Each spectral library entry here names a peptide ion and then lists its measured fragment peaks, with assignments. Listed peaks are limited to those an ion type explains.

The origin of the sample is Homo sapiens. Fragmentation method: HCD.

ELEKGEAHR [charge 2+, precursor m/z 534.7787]
110.072 | 4 imm H
158.093 | 3 y1-NH3
175.120 | 36 y1
215.140 | 45 a2
225.124 | 8 b2-H2O
240.135 | 21 internal EK-H2O
243.134 | 16 b2
258.146 | 7 internal EK
312.179 | 4 y2
349.192 | 19 y6++
383.216 | 20 y3
404.708 | 17 y7-H2O++
413.713 | 17 y7++
470.256 | 11 y8++
512.262 | 11 y4
525.772 | 100 prec-H2O++
552.256 | 4 y5-NH3
569.282 | 86 y5
697.373 | 36 y6
826.418 | 32 y7
876.421 | 8 b8-H2O
Match confidence: 0.99